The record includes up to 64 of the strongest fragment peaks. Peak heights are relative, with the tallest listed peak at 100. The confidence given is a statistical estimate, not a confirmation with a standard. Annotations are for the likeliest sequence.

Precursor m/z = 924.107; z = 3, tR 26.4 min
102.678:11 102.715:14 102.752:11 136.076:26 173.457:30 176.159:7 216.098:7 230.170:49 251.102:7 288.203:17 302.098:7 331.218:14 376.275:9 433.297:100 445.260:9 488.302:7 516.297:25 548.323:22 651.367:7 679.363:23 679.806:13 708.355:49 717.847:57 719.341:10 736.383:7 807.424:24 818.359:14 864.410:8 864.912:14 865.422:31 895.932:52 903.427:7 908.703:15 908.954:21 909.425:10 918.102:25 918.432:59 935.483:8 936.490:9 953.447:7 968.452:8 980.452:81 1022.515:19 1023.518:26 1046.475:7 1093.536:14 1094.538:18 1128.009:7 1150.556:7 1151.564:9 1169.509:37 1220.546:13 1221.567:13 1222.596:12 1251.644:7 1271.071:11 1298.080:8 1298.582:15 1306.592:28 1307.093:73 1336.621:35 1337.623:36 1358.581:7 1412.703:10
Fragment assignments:
y1 376.275
y2 433.297
y3 548.323
y4 708.355
y5 807.424
y6 935.483
y7 1022.515
y10 1412.703
y14++ 895.932
y15++ 953.447
y17++ 1046.475
y18++ 1128.009
y21++ 1220.546
b1 331.218
b3 445.260
b4 516.297
b5 679.363
b6 736.383
b7 865.422
b8 980.452
b9 1093.536
b10 1150.556
a4 488.302
a5 651.367
prec-H2O+++ 918.102
prec-NH3+++ 918.432
internal SQ 216.098
internal GED 302.098
immonium Y 136.076
tag ion 230.170
b9 iso1 1094.538
b10 iso1 1151.564
Sequence: [+229.1629]-TGGAYGEDLGADYNLSQVC[+57.0215]DGK[+229.1629] plus a sodium ion in place of a proton (+21.982 Da), site not determined
Confidence in the match: high
Protein match: Fatty acid synthase (FASN, P49327) | Protein positions: 2450-2471 | Organism: Homo sapiens | Neutral mass: 2769.299 Da

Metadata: Organism of origin: Homo sapiens. The sample: material: sperm from semen; clinical group: normal. Digested with trypsin. Precursors were fragmented using HCD; instrument: Orbitrap Fusion.